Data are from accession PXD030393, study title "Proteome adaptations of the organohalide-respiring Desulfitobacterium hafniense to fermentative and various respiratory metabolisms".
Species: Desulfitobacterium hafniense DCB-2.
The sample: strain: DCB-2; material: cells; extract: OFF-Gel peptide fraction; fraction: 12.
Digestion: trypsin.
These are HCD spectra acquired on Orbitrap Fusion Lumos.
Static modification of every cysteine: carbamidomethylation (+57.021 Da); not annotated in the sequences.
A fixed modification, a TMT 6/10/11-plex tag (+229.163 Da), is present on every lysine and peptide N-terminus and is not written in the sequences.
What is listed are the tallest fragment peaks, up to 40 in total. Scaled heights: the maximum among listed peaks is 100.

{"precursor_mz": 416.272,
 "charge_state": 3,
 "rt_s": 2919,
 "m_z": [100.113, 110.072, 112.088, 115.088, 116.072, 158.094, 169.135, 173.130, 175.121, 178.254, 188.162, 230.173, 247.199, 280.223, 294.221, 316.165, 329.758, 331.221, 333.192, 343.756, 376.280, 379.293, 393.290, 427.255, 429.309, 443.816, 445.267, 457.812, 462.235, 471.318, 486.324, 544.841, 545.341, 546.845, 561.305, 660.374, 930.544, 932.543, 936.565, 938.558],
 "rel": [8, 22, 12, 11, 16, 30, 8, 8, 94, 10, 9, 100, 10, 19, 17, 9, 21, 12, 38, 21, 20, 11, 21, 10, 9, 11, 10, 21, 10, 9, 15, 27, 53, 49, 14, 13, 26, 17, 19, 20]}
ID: KVVEGTR
Conf.: very high
Modifications: only the fixed ones | Molecular formula: C49[13C]8H101N13[15N]2O15 | Theoretical neutral mass: 1245.7811 Da | Share of listed intensity explained: 48% | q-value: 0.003 | Protein: Large ribosomal subunit protein bL19 (rplS, B8FRL1) | Location: 30-36 | Species: Desulfitobacterium hafniense | Specificity: one end was not made by the enzyme | Residues whose order the peaks leave open: none
Peak annotations: 112.088 imm R-NH3; 158.094 y1-NH3; 175.121 y1; 230.173 cleaved tag; 294.221 b1++; 316.165 y3-NH3; 333.192 y3; 343.756 b2++; 393.290 b3++; 457.812 b4++; 462.235 y4; 486.324 b5++; 561.305 y5; 660.374 y6